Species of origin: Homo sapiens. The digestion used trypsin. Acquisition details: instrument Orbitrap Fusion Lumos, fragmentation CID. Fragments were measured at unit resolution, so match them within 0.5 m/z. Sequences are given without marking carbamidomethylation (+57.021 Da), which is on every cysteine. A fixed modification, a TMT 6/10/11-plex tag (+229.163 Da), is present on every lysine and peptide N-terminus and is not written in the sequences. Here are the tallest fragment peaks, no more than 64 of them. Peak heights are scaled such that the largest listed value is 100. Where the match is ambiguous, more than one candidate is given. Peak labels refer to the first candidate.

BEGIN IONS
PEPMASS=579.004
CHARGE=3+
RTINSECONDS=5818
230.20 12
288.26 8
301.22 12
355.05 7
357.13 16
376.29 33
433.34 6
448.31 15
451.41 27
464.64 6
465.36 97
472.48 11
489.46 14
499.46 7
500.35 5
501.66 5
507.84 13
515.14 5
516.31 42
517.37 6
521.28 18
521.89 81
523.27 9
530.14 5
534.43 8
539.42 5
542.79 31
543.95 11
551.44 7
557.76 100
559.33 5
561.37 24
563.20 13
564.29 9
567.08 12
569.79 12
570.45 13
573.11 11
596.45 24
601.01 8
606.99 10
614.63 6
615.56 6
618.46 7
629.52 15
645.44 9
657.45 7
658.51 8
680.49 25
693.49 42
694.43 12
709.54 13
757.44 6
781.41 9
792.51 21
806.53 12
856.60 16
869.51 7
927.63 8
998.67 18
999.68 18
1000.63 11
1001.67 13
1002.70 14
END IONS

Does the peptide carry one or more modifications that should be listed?
Yes, oxidation on M10.

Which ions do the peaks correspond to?
y1 = 376.29, y2 = 523.27, y4 = 693.49, y5 = 806.53, y6²⁺ = 472.48, b4 = 645.44, b5 = 792.51, b6²⁺ = 465.36, b7²⁺ = 521.89, b9²⁺ = 606.99, b10²⁺ = 680.49, b3-H2O = 499.46, a3 = 489.46, parent-H2O³⁺ = 573.11, y4 isotope = 694.43

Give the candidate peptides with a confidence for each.
STVQFHILGM[Oxidation]K
Match confidence: 0.99
Next best: none close

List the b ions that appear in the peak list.
b4, b5, b6, b7, b9 and b10.

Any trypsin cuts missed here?
No, none.

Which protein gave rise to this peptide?
RING finger and CHY zinc finger domain-containing protein 1 (RCHY1, Q96PM5), residues 229 to 239.